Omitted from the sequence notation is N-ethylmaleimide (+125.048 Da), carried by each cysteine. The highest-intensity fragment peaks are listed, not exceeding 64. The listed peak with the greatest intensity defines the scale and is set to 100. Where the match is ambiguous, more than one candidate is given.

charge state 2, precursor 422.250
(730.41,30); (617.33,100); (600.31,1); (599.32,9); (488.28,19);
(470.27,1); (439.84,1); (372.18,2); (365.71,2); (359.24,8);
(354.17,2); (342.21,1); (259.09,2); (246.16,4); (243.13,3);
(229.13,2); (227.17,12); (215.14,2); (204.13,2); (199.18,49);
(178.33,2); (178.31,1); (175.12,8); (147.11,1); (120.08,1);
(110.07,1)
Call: LLEELAR
Assignment confidence: toss-up, 45%
Competing matches: ILEELAR, toss-up, 45%; LLEEIAR, long shot, 10%
The I/L forms fit the peaks equally well.
Precursor neutral mass: 842.485 Da
Fragment matches for the leading candidate:
y1 175.12
a2 199.18
internal-LE-CO 215.14
b2 227.17
y2-NH3 229.13
internal-LE 243.13
y2 246.16
internal-EE 259.09
y3-NH3 342.21
internal-LEE-H2O 354.17
y3 359.24
y6++ 365.71
internal-LEE 372.18
y4-H2O 470.27
y4 488.28
y5-H2O 599.32
y5 617.33
y6 730.41

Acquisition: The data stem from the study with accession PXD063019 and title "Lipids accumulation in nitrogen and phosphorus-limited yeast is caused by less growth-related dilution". Species listed for the study: Yarrowia lipolytica and Rhodotorula toruloides. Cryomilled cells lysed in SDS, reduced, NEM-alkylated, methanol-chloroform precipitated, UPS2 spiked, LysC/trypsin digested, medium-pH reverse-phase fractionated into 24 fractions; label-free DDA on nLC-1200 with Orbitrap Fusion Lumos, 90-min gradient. Digestion protease: trypsin. Fragment ions were generated by HCD.